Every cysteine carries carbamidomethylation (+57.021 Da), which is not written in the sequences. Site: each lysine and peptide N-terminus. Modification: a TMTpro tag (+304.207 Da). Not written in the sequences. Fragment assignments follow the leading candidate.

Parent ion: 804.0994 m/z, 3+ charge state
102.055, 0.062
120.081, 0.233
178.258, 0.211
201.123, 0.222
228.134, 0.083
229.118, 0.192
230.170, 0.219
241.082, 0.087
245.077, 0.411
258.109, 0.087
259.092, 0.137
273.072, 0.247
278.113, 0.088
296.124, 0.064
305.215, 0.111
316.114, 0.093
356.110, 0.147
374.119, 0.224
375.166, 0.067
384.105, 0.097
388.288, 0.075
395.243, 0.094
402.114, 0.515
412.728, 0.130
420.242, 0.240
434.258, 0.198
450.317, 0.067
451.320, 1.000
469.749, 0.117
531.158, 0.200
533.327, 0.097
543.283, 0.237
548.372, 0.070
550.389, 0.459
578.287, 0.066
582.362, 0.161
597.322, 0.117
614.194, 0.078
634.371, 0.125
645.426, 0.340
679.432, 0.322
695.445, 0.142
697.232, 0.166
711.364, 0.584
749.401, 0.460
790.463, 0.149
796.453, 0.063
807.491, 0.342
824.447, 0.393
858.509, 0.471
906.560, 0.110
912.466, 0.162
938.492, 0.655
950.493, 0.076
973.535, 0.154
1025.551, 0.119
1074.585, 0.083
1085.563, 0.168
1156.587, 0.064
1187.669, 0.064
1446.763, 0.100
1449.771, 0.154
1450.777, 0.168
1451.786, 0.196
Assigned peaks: y1 at 451.320 | y2 at 550.389 | y3 at 679.432 | y4 at 807.491 | y5 at 906.560 | b1 at 434.258 | b2 at 597.322 | b3 at 711.364 | b4 at 824.447 | b5 at 938.492 | b6 at 1085.563 | y4-NH3 at 790.463 | y4-H2O^2 at 395.243 | a4 at 796.453 | immonium E at 102.055 | immonium F at 120.081 | whole tag at 305.215
Putative peptide: EYNLNFSGSSTVQEVK
Match confidence: confident, 99%
Mods: only the fixed ones | Explained intensity: 39% | Cleavages seen: 11 of 15 | Source protein: FAS-associated factor 1 (Faf1, P54731) | Residues: 205-220 | Measured neutral mass: 2409.276 Da | Order taken from the database: S7-T11

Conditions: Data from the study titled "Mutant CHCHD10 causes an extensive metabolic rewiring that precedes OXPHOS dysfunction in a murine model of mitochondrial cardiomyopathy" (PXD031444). Source organism: Mus musculus. Sample details: material: heart. Proteins were digested with trypsin. Recorded with HCD fragmentation (instrument: Orbitrap Fusion Lumos).